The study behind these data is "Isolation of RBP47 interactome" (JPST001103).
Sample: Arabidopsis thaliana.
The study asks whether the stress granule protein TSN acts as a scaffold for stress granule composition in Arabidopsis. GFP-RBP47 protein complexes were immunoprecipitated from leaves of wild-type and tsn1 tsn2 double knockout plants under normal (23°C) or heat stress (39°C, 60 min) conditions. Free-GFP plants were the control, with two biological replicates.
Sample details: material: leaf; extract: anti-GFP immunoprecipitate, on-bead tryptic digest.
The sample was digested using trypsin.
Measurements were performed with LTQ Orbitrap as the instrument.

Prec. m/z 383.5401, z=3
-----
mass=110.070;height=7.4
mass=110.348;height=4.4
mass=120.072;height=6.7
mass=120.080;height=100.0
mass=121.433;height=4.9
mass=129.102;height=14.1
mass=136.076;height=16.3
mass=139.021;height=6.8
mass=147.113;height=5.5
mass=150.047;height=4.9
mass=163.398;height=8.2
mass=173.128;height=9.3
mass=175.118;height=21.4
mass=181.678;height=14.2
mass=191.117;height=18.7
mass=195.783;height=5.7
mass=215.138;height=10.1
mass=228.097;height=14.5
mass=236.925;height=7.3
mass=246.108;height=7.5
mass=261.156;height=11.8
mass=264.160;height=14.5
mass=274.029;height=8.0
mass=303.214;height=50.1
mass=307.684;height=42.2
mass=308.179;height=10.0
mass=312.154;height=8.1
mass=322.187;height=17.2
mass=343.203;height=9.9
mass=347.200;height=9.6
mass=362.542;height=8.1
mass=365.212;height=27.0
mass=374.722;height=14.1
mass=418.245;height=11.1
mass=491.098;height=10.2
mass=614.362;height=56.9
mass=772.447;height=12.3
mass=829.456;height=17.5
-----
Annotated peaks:
- imm F, 120.080
- y5, 614.362
- y2, 303.214
- y5++, 307.684
- y1, 175.118
- a2, 191.117
- y8, 829.456
- internal TGS-H2O, 228.097
- y3, 418.245
- y6++, 343.203
- internal PVD, 312.154
- internal TGS, 246.108
Peptide: FATGSAPVDKR
Probability correct: 0.99
Monoisotopic mass: 1147.5986 Da
Mass error: -0.1 ppm
Explained intensity: 57%
Backbone bonds with an ion: 6 of 10
Residues whose order the peaks leave open: F1-T3, G4-S5, P7-V8